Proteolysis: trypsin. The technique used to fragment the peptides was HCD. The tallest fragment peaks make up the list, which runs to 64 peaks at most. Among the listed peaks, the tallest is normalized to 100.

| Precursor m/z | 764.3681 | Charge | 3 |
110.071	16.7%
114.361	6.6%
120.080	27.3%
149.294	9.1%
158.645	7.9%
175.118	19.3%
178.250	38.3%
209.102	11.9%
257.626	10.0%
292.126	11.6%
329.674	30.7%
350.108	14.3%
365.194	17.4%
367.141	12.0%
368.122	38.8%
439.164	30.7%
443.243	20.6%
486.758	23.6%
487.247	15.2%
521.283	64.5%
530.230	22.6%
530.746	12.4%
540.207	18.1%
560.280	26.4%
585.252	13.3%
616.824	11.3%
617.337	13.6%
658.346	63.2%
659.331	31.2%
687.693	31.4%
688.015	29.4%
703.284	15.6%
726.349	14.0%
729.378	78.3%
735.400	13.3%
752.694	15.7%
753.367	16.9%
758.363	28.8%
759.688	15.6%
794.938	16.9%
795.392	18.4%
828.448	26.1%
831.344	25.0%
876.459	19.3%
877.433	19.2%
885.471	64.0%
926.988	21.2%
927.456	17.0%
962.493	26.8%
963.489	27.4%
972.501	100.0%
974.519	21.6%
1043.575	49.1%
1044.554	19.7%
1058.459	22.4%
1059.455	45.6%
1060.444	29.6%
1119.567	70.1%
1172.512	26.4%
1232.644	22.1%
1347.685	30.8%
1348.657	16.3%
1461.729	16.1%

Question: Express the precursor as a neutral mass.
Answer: Subtract 1.00728 from the m/z and multiply the result by 3: 2290.082 Da.

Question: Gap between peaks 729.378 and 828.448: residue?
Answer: The distance between the peaks is 99.070, which fits the residue mass of valine (V), 99.068.

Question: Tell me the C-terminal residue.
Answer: Arginine (R)

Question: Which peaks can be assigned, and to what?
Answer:
- 110.071: H immonium
- 120.080: F immonium
- 175.118: y1
- 209.102: int(HA)
- 329.674: y6^2+
- 350.108: b3-18
- 365.194: y7^2+
- 368.122: b3
- 439.164: b4
- 443.243: y9^2+
- 486.758: y10^2+
- 521.283: y5
- 530.230: b9^2+
- 540.207: b5
- 560.280: y11^2+
- 616.824: y12^2+
- 658.346: y6
- 729.378: y7
- 758.363: parent-18^3+
- 828.448: y8
- 876.459: y16^2+
- 885.471: y9
- 926.988: y17^2+
- 962.493: y18^2+
- 972.501: y10
- 1059.455: b9
- 1119.567: y11
- 1172.512: b10
- 1232.644: y12
- 1347.685: y13

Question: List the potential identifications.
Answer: DN[+0.9840]HATYQLDLFSGVAHGFAAR
Confidence in the match: highly likely, 95%